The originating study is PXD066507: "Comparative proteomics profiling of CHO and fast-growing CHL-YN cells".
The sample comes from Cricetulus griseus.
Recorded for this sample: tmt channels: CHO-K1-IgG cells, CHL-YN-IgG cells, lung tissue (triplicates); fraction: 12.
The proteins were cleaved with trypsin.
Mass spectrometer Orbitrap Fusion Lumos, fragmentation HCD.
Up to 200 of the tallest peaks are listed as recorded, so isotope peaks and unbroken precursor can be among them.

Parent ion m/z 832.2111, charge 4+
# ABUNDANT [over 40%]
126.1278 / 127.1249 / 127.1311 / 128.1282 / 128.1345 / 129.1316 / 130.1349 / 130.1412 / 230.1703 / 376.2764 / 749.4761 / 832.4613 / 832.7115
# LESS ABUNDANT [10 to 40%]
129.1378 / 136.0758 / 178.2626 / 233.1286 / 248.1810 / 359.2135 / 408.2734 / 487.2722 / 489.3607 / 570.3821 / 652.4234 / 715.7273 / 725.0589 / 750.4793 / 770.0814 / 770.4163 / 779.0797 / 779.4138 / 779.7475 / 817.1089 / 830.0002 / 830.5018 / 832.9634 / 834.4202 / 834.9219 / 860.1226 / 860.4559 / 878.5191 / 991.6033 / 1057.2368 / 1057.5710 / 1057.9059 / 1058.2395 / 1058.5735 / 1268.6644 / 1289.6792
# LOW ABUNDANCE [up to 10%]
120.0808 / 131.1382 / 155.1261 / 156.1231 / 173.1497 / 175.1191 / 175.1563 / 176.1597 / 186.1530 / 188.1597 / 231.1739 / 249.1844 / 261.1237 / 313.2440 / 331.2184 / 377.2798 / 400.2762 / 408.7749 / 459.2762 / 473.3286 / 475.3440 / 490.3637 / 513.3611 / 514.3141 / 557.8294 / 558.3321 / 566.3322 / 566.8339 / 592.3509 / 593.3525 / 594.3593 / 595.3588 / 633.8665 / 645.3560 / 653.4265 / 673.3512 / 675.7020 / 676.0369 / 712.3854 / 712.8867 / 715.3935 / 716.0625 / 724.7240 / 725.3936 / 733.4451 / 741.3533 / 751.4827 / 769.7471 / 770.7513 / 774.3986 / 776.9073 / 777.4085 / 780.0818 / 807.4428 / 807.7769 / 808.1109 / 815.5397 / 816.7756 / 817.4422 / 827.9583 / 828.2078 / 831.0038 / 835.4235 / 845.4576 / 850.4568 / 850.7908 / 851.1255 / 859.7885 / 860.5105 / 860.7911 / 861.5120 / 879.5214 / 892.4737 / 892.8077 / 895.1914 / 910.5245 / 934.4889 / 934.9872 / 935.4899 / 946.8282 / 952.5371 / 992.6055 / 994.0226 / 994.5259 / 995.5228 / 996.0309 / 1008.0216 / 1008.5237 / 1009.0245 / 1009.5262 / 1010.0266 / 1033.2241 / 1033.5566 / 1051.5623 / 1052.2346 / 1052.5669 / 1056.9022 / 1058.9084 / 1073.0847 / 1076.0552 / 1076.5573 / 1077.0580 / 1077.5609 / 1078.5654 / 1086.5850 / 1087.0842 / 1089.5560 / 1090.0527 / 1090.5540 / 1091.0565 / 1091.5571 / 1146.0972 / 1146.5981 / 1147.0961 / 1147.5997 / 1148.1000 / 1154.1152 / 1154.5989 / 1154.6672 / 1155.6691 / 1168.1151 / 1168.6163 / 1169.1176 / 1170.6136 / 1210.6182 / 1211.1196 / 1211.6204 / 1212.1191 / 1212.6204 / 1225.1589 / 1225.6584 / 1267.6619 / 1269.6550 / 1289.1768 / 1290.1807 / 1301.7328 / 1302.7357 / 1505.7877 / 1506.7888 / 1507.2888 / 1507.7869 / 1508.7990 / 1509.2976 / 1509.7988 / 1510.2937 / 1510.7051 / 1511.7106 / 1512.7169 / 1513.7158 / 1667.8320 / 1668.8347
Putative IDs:
1) (+229.16)-EQWTK(+229.16)YEEDK(+229.16)FYLEPYLK(+229.16) (confidence 99%)
PTMs: a TMT 6/10/11-plex tag on the N-terminus, a TMT 6/10/11-plex tag on K5, a TMT 6/10/11-plex tag on K10 and a TMT 6/10/11-plex tag on K18
Monoisotopic mass: 3324.8094 Da
Share of listed intensity explained: 59%
Bonds covered: 16 of 17
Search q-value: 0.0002
Order not shown by the fragments: Y6-E7
Peaks accounted for:
* 120.0808 = F immonium
* 126.1278 = reporter
* 127.1249 = reporter
* 127.1311 = reporter
* 128.1282 = reporter
* 128.1345 = reporter
* 129.1316 = reporter
* 129.1378 = reporter
* 130.1349 = reporter
* 130.1412 = reporter
* 131.1382 = reporter
* 136.0758 = Y immonium
* 230.1703 = intact tag
* 231.1739 = intact tag iso1
* 331.2184 = a1
* 359.2135 = b1
* 376.2764 = y1
* 377.2798 = y1 iso1
* 459.2762 = a2
* 487.2722 = b2
* 489.3607 = y2
* 490.3637 = y2 iso1
* 566.3322 = b5^2+
* 566.8339 = b5^2+ iso1
* 645.3560 = a3
* 652.4234 = y3
* 653.4265 = y3 iso1
* 673.3512 = b3
* 675.7020 = b10^3+
* 676.0369 = b10^3+ iso1
* 712.3854 = b7^2+
* 712.8867 = b7^2+ iso1
* 724.7240 = b11^3+
* 749.4761 = y4
* 750.4793 = y4 iso1
* 751.4827 = y4 iso2
* 774.3986 = b4
* 776.9073 = b8^2+
* 777.4085 = b8^2+ iso1
* 779.0797 = b12^3+
* 779.4138 = internal-K(+229.16)YEE
* 816.7756 = b13^3+
* 817.1089 = b13^3+ iso1
* 817.4422 = b13^3+ iso2
* 827.9583 = prec-17^4+
* 828.2078 = prec-17^4+ iso1
* 830.0002 = y9^2+
* 830.5018 = y9^2+ iso1
* 831.0038 = y9^2+ iso2
* 834.4202 = b9^2+
* 834.9219 = b9^2+ iso1
* 835.4235 = b9^2+ iso2
* 859.7885 = b14^3+
* 860.5105 = y5-18
* 861.5120 = y5-18 iso1
* 878.5191 = y5
* 879.5214 = y5 iso1
* 991.6033 = y6
* 992.6055 = y6 iso1
* 1086.5850 = b11^2+
* 1087.0842 = b11^2+ iso1
* 1154.6672 = y7
* 1155.6691 = y7 iso1
* 1168.1151 = b12^2+
* 1168.6163 = b12^2+ iso1
* 1169.1176 = b12^2+ iso2
* 1289.1768 = b14^2+
* 1289.6792 = b14^2+ iso1
* 1290.1807 = b14^2+ iso2
* 1301.7328 = y8
* 1302.7357 = y8 iso1
* 1667.8320 = b9
* 1668.8347 = b9 iso1